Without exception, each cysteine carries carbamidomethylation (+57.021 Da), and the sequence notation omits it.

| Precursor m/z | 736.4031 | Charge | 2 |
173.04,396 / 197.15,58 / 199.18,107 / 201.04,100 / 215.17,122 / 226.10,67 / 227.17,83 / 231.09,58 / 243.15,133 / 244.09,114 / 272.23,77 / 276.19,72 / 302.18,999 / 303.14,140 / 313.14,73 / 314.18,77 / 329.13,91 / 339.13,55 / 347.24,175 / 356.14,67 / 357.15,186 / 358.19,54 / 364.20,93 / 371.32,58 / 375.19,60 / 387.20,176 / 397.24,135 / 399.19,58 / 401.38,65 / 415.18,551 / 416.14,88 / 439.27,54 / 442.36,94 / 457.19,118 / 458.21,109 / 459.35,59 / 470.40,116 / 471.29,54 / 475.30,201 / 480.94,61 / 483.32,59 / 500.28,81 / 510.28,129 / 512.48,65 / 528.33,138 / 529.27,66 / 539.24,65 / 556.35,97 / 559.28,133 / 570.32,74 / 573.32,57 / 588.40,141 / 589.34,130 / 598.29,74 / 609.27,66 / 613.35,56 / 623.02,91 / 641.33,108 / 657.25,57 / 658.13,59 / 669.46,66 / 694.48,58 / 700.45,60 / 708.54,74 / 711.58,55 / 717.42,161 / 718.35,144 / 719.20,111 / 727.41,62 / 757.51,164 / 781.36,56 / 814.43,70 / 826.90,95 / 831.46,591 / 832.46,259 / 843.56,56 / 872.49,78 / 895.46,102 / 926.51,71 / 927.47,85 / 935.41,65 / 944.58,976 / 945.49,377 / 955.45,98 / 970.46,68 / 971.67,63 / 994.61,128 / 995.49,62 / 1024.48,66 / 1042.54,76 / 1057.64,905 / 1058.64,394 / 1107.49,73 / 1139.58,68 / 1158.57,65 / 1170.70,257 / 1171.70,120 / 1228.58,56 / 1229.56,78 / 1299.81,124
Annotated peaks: 302.18 b3+ | 944.58 y8+ | 1057.64 y9+ | 831.46 y7+ | 415.18 b4+ | 173.04 b2+ | 1058.64 y9+ M+1 | 945.49 y8+ M+1 | 832.46 y7+ M+1 | 1170.70 y10+ | 475.30 y4+ | 387.20 a4+ | 347.24 y3+ | 717.42 y6+ | 588.40 y5+ | 528.33 b5+ | 397.24 b4-H2O+ | 510.28 b5-H2O+ | 1299.81 y11+ | 1171.70 y10+ M+1 | 457.19 y4-H2O+ | 641.33 b6+ | 329.13 y3-H2O+ | 416.14 b4+ M+1 | 500.28 a5+ | 570.32 y5-H2O+ | 276.19 y2+ | 926.51 y8-H2O+ | 814.43 y7-NH3+ | 700.45 y6-NH3+
Candidate: TAEIIINEIQAEK
Confidence: confident, 99%
Other possibilities: nothing close
Chemical formula: C64H110N16O23 | Calculated monoisotopic mass: 1470.7930 Da | Precursor mass error: -0.9 ppm | Share of listed intensity explained: 59% | Cleavages seen: 10 of 12 | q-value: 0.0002 | Stretches of unproven order: T1-A2, E12-K13

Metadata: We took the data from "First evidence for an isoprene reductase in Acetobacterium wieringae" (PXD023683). Experimental condition: organism: enrichment culture (Acetobacterium wieringae and Comamonas sp.); material: cells; medium: H2/bicarbonate minimal medium; treatment: isoprene; time: 10 days. The proteins underwent trypsin digestion. Tandem mass spectra were obtained on Orbitrap Fusion Lumos by means of HCD fragmentation. Fragment masses are of low resolution, good to about 0.5 m/z.